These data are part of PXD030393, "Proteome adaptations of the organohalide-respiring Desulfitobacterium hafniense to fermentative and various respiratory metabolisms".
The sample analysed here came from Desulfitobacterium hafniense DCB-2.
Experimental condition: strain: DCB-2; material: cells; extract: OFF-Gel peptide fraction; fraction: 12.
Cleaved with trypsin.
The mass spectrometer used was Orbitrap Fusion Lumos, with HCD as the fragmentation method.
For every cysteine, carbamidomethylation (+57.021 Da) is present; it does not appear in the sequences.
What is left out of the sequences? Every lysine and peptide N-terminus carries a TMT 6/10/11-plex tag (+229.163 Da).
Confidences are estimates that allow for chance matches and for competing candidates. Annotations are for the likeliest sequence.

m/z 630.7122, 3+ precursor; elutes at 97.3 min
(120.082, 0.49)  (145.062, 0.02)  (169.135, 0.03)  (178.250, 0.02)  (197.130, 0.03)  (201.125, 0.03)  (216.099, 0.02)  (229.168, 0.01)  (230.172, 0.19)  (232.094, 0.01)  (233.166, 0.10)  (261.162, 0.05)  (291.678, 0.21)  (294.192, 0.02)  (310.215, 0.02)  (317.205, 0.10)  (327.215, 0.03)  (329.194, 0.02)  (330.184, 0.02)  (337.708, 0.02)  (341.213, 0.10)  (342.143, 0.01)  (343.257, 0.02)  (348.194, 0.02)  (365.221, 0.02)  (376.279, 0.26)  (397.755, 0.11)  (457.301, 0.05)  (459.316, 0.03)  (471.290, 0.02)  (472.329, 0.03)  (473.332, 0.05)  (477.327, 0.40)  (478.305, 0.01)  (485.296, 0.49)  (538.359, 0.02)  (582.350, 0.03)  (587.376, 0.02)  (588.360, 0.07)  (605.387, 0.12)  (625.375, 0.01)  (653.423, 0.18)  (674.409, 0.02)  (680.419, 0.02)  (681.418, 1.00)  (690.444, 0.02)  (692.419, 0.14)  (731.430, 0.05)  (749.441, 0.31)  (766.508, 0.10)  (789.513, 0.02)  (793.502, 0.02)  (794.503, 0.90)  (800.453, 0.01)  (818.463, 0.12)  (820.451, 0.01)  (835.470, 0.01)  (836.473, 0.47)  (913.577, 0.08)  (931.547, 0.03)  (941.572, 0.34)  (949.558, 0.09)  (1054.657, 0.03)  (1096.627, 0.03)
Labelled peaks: 376.279 y1 | 477.327 y2 | 605.387 y3 | 692.419 y4 | 749.441 y5 | 836.473 y6 | 949.558 y7 | 1096.627 y8 | 317.205 b1 | 485.296 b3 | 582.350 b4 | 681.418 b5 | 794.503 b6 | 941.572 b7 | 1054.657 b8 | 459.316 y2-H2O | 587.376 y3-H2O | 588.360 y3-NH3 | 294.192 y3-H2O++ | 674.409 y4-H2O | 337.708 y4-H2O++ | 731.430 y5-H2O | 818.463 y6-H2O | 931.547 y7-H2O | 457.301 a3 | 653.423 a5 | 766.508 a6 | 913.577 a7 | 145.062 internal-SG | 169.135 internal-PV-CO | 197.130 internal-PV | 201.125 internal-IS | 216.099 internal-SQ | 232.094 internal-SGS | 233.166 internal-LF-CO | 261.162 internal-LF | 310.215 internal-PVL | 330.184 internal-FIS-H2O | 348.194 internal-FIS | 365.221 internal-PAPV | 478.305 internal-PAPVL | 625.375 internal-PAPVLF | 120.082 imm(F) | 230.172 cleaved tag
Best hit: SPAPVLFISGSQTK [near certain, 99%]
Modified residues: only the fixed ones; Backbone bonds with an ion: 12 of 13; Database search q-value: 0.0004; From protein: S-layer domain protein (Dhaf_0491, B8FU09); Organism: Desulfitobacterium hafniense; Residues the ladder does not order: P2-A3